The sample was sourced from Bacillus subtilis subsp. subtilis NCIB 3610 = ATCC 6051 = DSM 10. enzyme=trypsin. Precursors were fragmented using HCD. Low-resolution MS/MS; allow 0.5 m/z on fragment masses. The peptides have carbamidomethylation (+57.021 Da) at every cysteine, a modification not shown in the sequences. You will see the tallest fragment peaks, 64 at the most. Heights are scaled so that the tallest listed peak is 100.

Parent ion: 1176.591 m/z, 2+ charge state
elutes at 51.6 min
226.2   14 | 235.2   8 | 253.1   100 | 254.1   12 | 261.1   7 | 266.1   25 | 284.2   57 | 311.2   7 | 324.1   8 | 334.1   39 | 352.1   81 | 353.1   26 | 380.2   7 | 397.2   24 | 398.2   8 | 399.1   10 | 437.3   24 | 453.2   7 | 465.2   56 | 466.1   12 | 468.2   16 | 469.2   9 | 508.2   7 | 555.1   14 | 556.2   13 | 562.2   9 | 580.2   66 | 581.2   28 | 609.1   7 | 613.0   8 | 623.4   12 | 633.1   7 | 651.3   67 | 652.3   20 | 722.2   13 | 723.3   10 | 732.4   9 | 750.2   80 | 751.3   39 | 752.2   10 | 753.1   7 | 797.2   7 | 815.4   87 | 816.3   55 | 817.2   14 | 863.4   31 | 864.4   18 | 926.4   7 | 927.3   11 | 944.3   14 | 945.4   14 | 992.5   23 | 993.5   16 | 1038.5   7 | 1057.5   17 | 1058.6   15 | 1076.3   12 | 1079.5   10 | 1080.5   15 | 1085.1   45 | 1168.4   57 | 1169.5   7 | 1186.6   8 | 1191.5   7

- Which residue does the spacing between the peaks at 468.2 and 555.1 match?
  The residue mass of serine (S) is 87.0, which matches the gap of 86.9.

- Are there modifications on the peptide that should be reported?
  None to report.

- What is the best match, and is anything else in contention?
  HDVIDAVLESSELEPYSALHK
Reliability: 99%
Alternatives: none found

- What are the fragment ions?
  m/z 284.2: y(2)
m/z 397.2: y(3)
m/z 468.2: y(4)
m/z 555.1: y(5)
m/z 815.4: y(7)
m/z 1057.5: y(9)
m/z 1186.6: y(10)
m/z 253.1: b(2)
m/z 352.1: b(3)
m/z 465.2: b(4)
m/z 580.2: b(5)
m/z 651.3: b(6)
m/z 750.2: b(7)
m/z 863.4: b(8)
m/z 992.5: b(9)
m/z 1079.5: b(10)
m/z 266.1: y(2)-H2O
m/z 380.2: y(3)-NH3
m/z 926.4: y(8)-H2O
m/z 927.3: y(8)-NH3
m/z 334.1: b(3)-H2O
m/z 562.2: b(5)-H2O
m/z 732.4: b(7)-H2O
m/z 324.1: a(3)
m/z 944.3: y(8) or y(17)++
m/z 1168.4: precursor-NH3++
m/z 353.1: b(3) iso1
m/z 398.2: y(3) iso1
m/z 466.1: b(4) iso1
m/z 581.2: b(5) iso1
m/z 652.3: b(6) iso1
m/z 751.3: b(7) iso1
m/z 816.3: y(7) iso1
m/z 864.4: b(8) iso1
m/z 993.5: b(9) iso1

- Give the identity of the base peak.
  What appears at m/z 253.1 is b(2), namely the first 2 residues (HD), charge 1+.

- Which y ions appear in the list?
  y2, y3, y4, y5, y7, y9 and y10.

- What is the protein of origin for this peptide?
  Glycine--tRNA ligase beta subunit (glyS, P54381), residues 534 to 554.

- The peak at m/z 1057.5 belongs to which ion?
  mz=1057.5; ion=y(9); description=the last 9 residues (LEPYSALHK), charge 1+